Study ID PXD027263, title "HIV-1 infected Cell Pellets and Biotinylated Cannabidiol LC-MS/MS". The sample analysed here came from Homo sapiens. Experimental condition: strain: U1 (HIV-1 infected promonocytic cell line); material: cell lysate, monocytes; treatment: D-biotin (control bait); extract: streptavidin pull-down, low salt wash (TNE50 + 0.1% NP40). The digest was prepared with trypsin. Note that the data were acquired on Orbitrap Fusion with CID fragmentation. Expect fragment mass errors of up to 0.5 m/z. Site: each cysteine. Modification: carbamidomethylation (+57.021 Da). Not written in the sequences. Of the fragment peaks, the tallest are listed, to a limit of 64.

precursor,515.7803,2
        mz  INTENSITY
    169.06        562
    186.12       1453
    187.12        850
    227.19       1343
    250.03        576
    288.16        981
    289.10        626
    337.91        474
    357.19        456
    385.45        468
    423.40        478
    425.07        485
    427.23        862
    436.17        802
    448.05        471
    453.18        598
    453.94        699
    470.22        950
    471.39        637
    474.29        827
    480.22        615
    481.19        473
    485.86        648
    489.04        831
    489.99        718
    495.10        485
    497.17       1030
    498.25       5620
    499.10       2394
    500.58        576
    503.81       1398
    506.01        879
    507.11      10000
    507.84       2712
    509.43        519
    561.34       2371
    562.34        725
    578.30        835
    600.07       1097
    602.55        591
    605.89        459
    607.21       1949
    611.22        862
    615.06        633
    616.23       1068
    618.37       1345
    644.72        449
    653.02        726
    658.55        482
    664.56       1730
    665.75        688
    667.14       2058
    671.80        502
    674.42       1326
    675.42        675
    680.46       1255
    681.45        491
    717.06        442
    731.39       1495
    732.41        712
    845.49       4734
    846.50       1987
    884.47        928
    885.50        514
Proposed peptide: GQNGISDLVK (confidence 0.99)
Modifications: none; Elemental formula: C43H75N13O16; Intensity explained: 41%; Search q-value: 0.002; Organism: Homo sapiens; Observed mass: 1029.546 Da; Order not fixed by the main ion series: G1-Q2, D7-V9
Peaks accounted for: 169.06 [b2-NH3], 186.12 [b2], 337.91 [y6^2], 357.19 [b4], 423.40 [y8^2], 453.18 [b5-NH3], 470.22 [b5], 474.29 [y4], 507.11 [prec-H2O^2], 561.34 [y5], 562.34 [y5+i], 674.42 [y6], 675.42 [y6+i], 731.39 [y7], 732.41 [y7+i], 845.49 [y8], 846.50 [y8+i], 884.47 [b9], 885.50 [b9+i]